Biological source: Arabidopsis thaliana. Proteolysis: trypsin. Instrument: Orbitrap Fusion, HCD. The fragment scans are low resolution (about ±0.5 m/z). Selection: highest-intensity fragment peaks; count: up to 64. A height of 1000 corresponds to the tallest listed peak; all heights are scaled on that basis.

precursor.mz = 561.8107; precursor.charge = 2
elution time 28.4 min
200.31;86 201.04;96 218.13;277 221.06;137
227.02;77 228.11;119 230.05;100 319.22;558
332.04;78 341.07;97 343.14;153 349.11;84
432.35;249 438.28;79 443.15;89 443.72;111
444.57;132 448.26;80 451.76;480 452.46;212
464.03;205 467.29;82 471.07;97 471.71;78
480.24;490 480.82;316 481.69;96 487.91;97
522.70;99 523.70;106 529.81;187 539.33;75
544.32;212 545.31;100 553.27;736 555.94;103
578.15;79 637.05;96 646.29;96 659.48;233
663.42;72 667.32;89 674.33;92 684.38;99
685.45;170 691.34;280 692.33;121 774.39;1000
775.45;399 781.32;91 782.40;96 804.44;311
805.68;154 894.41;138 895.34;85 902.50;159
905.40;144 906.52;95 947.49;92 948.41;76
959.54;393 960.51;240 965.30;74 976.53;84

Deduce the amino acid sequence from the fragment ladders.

The precursor ion at m/z 561.8107 carries charge 2+, so its neutral mass is 1121.607 Da.

y ladder as read from the C-terminus, with water plus a proton (19.018) as the base:
y2 218.13: +199.11 = a gap (could be A + K/Q, in either order)
y3 319.22: +101.09 = T
y4 432.35: +113.13 = L/I
y5 545.31: +112.96 = L/I
y6 659.48: +114.17 = N
y7 774.39: +114.91 = D
y8 902.50: +128.11 = K/Q
y9 959.54: +57.04 = G
Taking the last y ion from MH+ leaves 163.07 = Y

b series, reading in from the N-terminus, initial value a proton (1.007):
b2 221.06: +220.05 = a gap (could be G + Y, in either order)
b3 349.11: +128.05 = K/Q
b5 578.15: +229.04 = a gap (could be D + N, or K/Q + T, in either order)
b6 691.34: +113.19 = L/I
b7 804.44: +113.10 = L/I
b8 905.40: +100.96 = T
b9 976.53: +71.13 = A
Mass difference, last b ion to MH+ minus H2O: 128.07 = K/Q

Assigned peptide YGKDNIITAK, theoretical mass 1121.608 Da. Note that the steps do not separate L from I or K from Q.

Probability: 99%
Fragment annotation:
y7 774.39
p-H2O++ 553.27
y3 319.22
y9++ 480.24
y8++ 451.76
y7 iso1 775.45
y9 959.54
b7 804.44
b6 691.34
y2 218.13
y4 432.35
y9 iso1 960.51
y6 659.48
y8 902.50
b8 905.40
b2 221.06
b6 iso1 692.33
y5 545.31
b8 iso1 906.52
b6-NH3 674.33
b3 349.11
b9 976.53
b5 578.15
b3-NH3 332.04
a6 663.42